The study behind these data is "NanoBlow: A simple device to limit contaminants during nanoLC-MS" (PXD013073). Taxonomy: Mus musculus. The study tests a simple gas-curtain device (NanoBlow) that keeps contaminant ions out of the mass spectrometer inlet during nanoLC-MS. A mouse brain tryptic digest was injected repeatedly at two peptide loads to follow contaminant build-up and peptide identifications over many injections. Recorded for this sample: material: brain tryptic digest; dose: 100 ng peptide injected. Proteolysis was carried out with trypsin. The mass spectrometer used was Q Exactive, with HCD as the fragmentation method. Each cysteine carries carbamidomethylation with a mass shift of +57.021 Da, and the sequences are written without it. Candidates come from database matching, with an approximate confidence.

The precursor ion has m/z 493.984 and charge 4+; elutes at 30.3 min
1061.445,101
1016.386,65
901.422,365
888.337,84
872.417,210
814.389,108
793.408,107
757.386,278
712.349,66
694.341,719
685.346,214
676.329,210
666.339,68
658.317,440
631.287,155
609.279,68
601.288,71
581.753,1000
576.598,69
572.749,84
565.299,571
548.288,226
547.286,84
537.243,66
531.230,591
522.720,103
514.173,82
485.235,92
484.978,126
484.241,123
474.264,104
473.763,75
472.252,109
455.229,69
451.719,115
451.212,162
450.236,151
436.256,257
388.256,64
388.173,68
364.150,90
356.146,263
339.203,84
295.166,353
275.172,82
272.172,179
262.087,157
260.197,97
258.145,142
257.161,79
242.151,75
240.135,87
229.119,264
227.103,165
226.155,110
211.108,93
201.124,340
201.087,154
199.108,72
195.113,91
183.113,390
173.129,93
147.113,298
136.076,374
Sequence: EVKPEEVTCSEHCLQK, probability 99%
Chemical formula: C81H133N23O30S2
Theoretical neutral mass: 1971.9030 Da
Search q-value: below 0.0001
Protein: Mitochondrial import inner membrane translocase subunit Tim9 (Timm9, Q9WV98)
Protein positions: 40-55
Peak assignments:
581.75 y9(2+)
694.34 b6-H2O
531.23 y8(2+)
565.30 b5-H2O
901.42 y7
201.12 a2
147.11 y1
229.12 b2
356.15 internal-PEE
436.26 b4-H2O
548.29 y4
685.35 y5
227.10 internal-PE
451.21 y7(2+)
262.09 internal-TC
631.29 y10(2+)
258.15 y2-NH3
484.24 internal-KPEE
226.16 internal-KP
814.39 y6
793.41 b7-H2O
522.72 y8-NH3(2+)
1061.45 y8
211.11 b2-H2O
572.75 y9-H2O(2+)
339.20 b3-H2O
275.17 y2
514.17 internal-CSEH
257.16 y2-H2O
242.15 internal-LQ
199.11 internal-PE-CO
388.17 y9(3+)
712.35 b6
388.26 y3